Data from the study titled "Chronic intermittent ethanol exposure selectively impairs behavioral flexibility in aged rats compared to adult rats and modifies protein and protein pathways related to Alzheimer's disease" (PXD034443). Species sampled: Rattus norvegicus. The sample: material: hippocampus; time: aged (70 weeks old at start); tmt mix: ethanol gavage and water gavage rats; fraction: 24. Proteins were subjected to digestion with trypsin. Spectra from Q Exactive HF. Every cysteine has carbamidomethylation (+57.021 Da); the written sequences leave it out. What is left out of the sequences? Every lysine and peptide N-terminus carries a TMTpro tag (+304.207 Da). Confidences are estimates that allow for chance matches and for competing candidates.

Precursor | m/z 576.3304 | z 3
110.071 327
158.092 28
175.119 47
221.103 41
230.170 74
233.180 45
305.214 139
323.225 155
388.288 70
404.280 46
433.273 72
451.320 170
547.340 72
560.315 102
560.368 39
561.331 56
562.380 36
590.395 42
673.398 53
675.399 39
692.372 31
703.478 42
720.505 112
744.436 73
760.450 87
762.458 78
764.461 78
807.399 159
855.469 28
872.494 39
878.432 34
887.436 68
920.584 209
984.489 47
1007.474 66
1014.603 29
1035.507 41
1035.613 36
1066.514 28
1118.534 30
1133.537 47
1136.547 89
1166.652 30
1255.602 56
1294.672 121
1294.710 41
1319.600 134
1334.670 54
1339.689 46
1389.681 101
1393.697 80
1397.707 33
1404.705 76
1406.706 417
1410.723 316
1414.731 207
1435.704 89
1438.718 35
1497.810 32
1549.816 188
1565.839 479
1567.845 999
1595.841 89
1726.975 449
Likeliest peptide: QQMDAELRK
Match probability: 0.99
Modifications: only the fixed ones | Chemical formula: C61[13C]14H129N17[15N]4O22S | Explained intensity: 24% | Bond coverage: 7 of 8 | Precursor neutral mass: 1725.969 Da
Matched peaks:
305.214	tag ion
433.273	b1
451.320	y1
561.331	b2
590.395	y2-NH3
692.372	b3
703.478	y3-NH3
720.505	y3
807.399	b4
878.432	b5
920.584	y5
1007.474	b6
1035.613	y6
1166.652	y7
1294.710	y8
1726.975	precursor